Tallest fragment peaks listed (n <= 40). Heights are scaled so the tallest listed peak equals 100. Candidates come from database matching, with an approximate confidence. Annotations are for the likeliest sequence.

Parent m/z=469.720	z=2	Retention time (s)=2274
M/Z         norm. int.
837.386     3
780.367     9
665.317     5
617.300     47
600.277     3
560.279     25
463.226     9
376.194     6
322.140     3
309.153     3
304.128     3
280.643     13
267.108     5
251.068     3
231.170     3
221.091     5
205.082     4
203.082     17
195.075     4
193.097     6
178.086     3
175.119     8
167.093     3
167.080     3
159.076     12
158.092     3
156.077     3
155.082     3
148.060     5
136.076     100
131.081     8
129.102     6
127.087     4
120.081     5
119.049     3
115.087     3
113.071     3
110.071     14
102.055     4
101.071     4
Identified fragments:
ion	m/z
y1 +R	175.119
y4 +GGS	376.194
y5 +S	463.226
y6 +P	560.279
y6++	280.643
y7 +G	617.300
y7++	309.153
y8 +Y	780.367
y9 +G	837.386
b2 +TG	159.076
b3 +Y	322.140
y1-NH3	158.092
y7-NH3	600.277
b3-H2O	304.128
a2	131.081
int. GP-CO	127.087
int. GP	155.082
int. GY-CO	193.097
int. GY	221.091
imm. Y	136.076
Proposed peptide: TGYGPSGGSR - confident
Matched intensity: 73% | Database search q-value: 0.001 | Protein: Filaggrin-2 (FLG2, Q5D862) | Position in protein: 2359-2368 | Organism: Homo sapiens | Precursor neutral mass: 937.425 Da

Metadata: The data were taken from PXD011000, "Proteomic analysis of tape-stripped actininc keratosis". Sampled organism(s): Homo sapiens. The study evaluates tape stripping of the stratum corneum as a non-invasive way to profile the skin proteome in actinic keratosis. Tape strips from lesional and normal skin of five patients were analysed by label-free LC-MS/MS, each in two technical replicate injections. Conditions of this sample: material: skin stratum corneum (tape strip); clinical group: normal skin. The protease here was trypsin. These are HCD spectra acquired on Q Exactive.